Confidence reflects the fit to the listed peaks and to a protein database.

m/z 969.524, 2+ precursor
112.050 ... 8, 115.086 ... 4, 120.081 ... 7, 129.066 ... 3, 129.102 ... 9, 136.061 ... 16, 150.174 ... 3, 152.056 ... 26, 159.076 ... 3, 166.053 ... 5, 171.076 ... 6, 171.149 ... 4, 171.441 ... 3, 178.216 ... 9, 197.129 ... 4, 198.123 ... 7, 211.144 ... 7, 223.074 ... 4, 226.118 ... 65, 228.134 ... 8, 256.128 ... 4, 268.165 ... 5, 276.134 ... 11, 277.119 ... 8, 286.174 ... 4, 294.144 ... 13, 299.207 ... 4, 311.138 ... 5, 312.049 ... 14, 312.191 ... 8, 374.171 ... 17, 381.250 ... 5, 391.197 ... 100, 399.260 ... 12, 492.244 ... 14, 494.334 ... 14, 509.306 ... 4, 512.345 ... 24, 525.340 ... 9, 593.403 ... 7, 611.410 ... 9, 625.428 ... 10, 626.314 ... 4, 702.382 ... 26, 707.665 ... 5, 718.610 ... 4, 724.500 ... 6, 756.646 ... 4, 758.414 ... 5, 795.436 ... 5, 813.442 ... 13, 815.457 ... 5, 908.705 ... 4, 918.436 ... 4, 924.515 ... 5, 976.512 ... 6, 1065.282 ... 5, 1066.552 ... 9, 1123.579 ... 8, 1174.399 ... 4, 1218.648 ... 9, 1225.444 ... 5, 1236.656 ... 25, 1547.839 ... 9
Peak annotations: immonium F 120.08 | internal-PQ-CO 198.12 | internal-LP 211.14 | internal-PQ 226.12 | y2-H2O 276.13 | y2-NH3 277.12 | y2 294.14 | b3 299.21 | internal-YF 311.14 | internal-PIT 312.19 | y3-NH3 374.17 | y3 391.20 | y4 492.24 | y6 702.38 | b8-H2O 795.44 | b8 813.44 | y7 815.46 | b9 976.51 | b10 1123.58 | b11-H2O 1218.65 | b11 1236.66 | b14 1547.84
Best hit: GLKQADTVYFLPITPQF
ID confidence: very strong, 99%
Modified residues: none; Elemental formula: C93H140N20O25; Share of listed intensity explained: 55%; Taxon: Homo sapiens; Order not fixed by the main ion series: G1-K3, Q4-V8, P12-I13, Q16-F17

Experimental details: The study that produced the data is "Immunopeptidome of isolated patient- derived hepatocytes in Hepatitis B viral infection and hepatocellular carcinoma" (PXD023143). The biological material was derived from Homo sapiens. The sample: extract: HLA-I bound peptides (immunoprecipitation). The peptides under study were measured in the absence of a protease digestion step. The spectra come from Orbitrap Fusion Lumos, and fragmentation was by HCD.